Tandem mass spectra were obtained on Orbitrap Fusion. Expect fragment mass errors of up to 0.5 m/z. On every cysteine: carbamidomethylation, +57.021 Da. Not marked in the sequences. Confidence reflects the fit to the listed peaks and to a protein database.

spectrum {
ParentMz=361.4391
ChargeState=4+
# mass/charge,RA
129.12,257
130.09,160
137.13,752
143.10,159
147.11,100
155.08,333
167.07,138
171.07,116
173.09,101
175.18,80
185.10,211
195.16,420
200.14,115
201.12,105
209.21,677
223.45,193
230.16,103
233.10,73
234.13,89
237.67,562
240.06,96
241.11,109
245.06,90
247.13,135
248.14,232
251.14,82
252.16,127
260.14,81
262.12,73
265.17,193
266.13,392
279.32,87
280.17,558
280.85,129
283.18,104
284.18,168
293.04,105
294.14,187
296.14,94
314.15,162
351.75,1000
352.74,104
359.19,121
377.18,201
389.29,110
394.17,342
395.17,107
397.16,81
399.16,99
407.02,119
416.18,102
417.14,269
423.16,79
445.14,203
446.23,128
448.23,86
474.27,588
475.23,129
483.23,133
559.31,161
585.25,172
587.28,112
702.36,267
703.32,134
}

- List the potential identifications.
  R(+10.01)LHGLDEEAEQK(+8.01) (very strong)

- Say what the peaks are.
  m/z 137.13: y1-H2O
m/z 155.08: y1
m/z 209.21: b3++
m/z 233.10: y4-H2O++
m/z 237.67: b4++
m/z 252.16: a2
m/z 262.12: b2-H2O
m/z 265.17: y2-H2O
m/z 266.13: y2-NH3
m/z 280.17: b2
m/z 283.18: y2
m/z 294.14: b5++
m/z 351.75: b6++
m/z 394.17: y3-H2O
m/z 416.18: b7++
m/z 417.14: b3
m/z 474.27: b4
m/z 475.23: b4 iso1
m/z 483.23: y4
m/z 587.28: b5
m/z 702.36: b6
m/z 703.32: b6 iso1

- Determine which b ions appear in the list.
  b2, b3, b4, b5, b6 and b7.